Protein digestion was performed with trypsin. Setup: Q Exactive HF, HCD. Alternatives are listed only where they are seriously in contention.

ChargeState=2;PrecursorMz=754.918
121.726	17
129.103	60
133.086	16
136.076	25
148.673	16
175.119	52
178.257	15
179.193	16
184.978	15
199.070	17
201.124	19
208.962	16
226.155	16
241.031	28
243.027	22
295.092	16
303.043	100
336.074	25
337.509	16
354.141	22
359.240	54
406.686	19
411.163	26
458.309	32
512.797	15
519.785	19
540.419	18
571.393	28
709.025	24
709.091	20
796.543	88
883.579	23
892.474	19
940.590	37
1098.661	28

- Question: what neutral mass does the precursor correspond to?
  Subtract 1.00728 from the m/z and multiply the result by 2: 1507.821 Da.

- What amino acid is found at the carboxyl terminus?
  Arginine, symbol R.

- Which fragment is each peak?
  175.119 is y1 +R, 359.240 is y3 +AL, 458.309 is y4 +V, 571.393 is y5 +L, 796.543 is y7 +PK, 883.579 is y8 +S, 940.590 is y9 +G, 1098.661 is y11 +GT, 354.141 is b5, 411.163 is b6 +G

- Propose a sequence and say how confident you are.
  [Gln->pyro-Glu]-QAGGGGGTGSPKLVALR 99%

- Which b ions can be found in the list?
  b5 and b6.

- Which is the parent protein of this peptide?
  Laminin subunit beta-3 (LAMB3, Q13751), residues 755 to 771.

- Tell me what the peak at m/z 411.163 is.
  m/z 411.163 is b6: the first 6 residues (QAGGGG), charge 1+.

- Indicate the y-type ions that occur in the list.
  y1, y3, y4, y5, y7, y8, y9 and y11.